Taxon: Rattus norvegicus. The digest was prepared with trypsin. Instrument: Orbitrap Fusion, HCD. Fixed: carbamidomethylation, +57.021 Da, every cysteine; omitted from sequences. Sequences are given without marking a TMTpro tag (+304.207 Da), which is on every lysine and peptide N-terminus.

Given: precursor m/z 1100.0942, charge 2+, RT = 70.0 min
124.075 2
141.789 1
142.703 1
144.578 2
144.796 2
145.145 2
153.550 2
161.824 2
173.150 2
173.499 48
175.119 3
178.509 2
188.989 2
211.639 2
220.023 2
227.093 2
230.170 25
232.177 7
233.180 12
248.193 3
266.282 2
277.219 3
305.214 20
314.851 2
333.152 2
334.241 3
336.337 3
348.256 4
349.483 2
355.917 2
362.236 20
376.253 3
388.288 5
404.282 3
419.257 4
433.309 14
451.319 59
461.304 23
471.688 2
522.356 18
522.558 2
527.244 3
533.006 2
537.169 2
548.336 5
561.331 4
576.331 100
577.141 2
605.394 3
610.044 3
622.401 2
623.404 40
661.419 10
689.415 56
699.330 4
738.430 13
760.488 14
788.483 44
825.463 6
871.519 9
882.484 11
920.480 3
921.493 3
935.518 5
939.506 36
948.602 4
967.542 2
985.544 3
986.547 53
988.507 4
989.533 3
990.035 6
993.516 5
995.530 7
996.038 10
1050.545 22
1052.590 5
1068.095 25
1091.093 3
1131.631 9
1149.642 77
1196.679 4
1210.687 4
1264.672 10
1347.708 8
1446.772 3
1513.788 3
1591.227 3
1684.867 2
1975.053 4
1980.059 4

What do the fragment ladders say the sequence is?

The neutral mass of the precursor (m/z 1100.0942, 2+) is 2198.174 Da.

Beginning at water plus a proton (19.018), read the y ions from the C-terminus:
y1 451.319: +432.301 = K(+304.21)
y2 522.356: +71.037 = A
y3 623.404: +101.048 = T
y4 738.430: +115.026 = D
y5 825.463: +87.033 = S
y6 882.484: +57.021 = G
y7 939.506: +57.022 = G
y8 1052.590: +113.084 = L/I
y9 1149.642: +97.052 = P
y10 1264.672: +115.030 = D
Subtracting the last y ion from MH+: 934.51 = unidentified residues

The b-ion series, read from the N-terminus, with a start of 1.007 (one proton):
b1 362.236: +361.229 = G with the terminal +304.21
b2 461.304: +99.068 = V
b3 576.331: +115.027 = D
b4 689.415: +113.084 = L/I
b5 788.483: +99.068 = V
b6 935.518: +147.035 = M(+15.99)
b7 1050.545: +115.027 = D

The match is GVDIVM(ox)DPLGGSDTAK (calculated mass 2198.175 Da). The ladders do not distinguish L from I.

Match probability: 99%
Assigned peaks: cleaved tag (305.214), a1 (334.241), b1 (362.236), a2 (433.309), y1 (451.319), b2 (461.304), y2 (522.356), internal PLGGSD (527.244), a3 (548.336), b3 (576.331), y3-H2O (605.394), y3 (623.404), a4 (661.419), b4 (689.415), y4 (738.430), a5 (760.488), b5 (788.483), y5 (825.463), b6-CH4SO (871.519), y6 (882.484), y7-H2O (921.493), b6 (935.518), y7 (939.506), b7-CH4SO (986.547), b7 (1050.545), y8 (1052.590), p-CH4SO++ (1068.095), p-H2O++ (1091.093), y9-H2O (1131.631), y9 (1149.642), b9-CH4SO (1196.679), y10 (1264.672), y11-CH4SO (1347.708), y12-CH4SO (1446.772), b15-CH4SO (1684.867)